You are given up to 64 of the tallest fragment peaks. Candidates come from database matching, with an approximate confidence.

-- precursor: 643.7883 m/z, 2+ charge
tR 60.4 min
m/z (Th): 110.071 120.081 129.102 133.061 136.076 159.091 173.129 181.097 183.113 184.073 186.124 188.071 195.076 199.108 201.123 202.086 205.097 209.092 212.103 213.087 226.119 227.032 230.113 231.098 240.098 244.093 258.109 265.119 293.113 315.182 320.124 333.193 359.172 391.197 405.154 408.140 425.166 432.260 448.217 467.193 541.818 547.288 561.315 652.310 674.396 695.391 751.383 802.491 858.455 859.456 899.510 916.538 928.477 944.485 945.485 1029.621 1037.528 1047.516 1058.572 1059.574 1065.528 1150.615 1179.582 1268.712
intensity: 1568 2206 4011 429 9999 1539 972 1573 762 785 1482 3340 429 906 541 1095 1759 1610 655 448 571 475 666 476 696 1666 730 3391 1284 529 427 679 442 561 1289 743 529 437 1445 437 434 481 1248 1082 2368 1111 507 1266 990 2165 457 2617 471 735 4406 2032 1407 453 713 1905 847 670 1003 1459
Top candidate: YEDQVGKFDW 0.99
PTMs: none; Calculated mass: 1285.5615 Da; Backbone bonds with an ion: 7 of 9; Measured neutral mass: 1285.562 Da; Order taken from the database: Y1-E2, G6-K7
Fragment annotation:
136.076,Y immonium
265.119,a2+
120.081,F immonium
205.097,y1+
159.091,W immonium
448.217,internal GKFD
293.113,b2+
652.310,y5+
408.140,b3+
333.193,internal GKF
391.197,internal KFD
751.383,y6+
432.260,internal VGKF
467.193,y3+
320.124,y2+
Apparently also in the isolation window: QELNKILRSW, 2+, precursor 643.86. Ions: b2+ 258.109, y4+ 561.315, y5+ 674.396, y6+ 802.491, y7+ 916.538, y8+ 1029.621

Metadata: The sample originates from Homo sapiens. Experimental condition: material: lung tumor tissue; clinical group: non-small cell lung carcinoma; extract: MHC class I immunoprecipitation (W6/32), eluted peptides. No protease digestion was performed before the peptides were measured. The experiment used orbitrap as its mass spectrometer.